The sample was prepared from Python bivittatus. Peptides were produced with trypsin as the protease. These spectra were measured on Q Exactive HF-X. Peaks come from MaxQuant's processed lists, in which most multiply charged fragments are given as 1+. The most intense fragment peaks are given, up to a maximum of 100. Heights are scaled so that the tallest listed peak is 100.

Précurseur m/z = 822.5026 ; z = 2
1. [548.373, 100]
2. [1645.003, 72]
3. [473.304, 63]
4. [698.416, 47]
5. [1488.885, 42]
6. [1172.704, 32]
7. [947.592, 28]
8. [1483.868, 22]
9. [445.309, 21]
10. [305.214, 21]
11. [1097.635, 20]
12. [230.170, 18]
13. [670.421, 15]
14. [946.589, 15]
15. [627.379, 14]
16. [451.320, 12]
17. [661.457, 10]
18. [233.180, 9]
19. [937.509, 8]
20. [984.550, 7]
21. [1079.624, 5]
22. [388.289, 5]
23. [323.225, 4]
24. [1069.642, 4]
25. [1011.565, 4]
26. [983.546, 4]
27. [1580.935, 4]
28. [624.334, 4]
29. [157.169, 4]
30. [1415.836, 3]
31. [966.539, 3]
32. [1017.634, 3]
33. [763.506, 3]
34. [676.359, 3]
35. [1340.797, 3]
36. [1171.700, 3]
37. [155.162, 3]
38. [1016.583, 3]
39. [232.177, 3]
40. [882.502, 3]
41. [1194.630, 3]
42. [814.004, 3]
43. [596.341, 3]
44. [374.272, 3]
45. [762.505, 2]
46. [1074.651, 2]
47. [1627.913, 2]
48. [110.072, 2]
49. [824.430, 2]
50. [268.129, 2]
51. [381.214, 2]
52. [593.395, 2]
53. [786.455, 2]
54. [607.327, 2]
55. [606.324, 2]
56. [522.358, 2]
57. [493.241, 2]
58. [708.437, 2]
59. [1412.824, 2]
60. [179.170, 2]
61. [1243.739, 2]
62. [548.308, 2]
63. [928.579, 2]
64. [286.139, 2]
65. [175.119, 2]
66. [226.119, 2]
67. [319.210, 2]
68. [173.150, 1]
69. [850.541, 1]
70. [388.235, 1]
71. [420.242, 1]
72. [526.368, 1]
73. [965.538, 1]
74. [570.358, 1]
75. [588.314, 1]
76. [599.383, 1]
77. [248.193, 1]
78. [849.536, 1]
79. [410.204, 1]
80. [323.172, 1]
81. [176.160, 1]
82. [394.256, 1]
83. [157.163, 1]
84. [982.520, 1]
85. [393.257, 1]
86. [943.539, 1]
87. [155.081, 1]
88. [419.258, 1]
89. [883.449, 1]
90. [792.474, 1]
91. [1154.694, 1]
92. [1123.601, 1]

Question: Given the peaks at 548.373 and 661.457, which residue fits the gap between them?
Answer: A gap of 113.084 fits leucine or isoleucine (L/I), residue mass 113.084.

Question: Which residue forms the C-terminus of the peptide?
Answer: Lysine (K).

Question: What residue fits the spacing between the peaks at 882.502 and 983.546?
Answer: The gap equals 101.044 and corresponds to threonine (T), which has a residue mass of 101.048.

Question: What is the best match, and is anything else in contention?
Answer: [TMTpro]-PAPGAPSTLPK[TMTpro] (confidence 0.99)

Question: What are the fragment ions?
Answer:
548.37 → y2
473.30 → b2
698.42 → b5
445.31 → a2
305.21 → whole tag
670.42 → a5
946.59 → y6
627.38 → b4
451.32 → y1
661.46 → y3
983.55 → b8
1017.63 → y7
1171.70 → y9
882.50 → b7
374.27 → a1
762.51 → y4
1074.65 → y8
268.13 → internal-PST-H2O
928.58 → y6-H2O
286.14 → internal-PST
226.12 → internal-APG
965.54 → b8-H2O
570.36 → b3
599.38 → a4
849.54 → y5
410.20 → internal-PGAPS
323.17 → internal-PGAP
155.08 → internal-PG

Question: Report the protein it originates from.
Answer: Zyxin (ZYX, A0A9F2QBF9), residues 284 to 294.

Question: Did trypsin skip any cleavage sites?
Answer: It has none.

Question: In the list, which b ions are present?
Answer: b2, b3, b4, b5, b7 and b8.

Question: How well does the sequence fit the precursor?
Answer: Theoretical m/z 822.5024; mass error +0.2 ppm.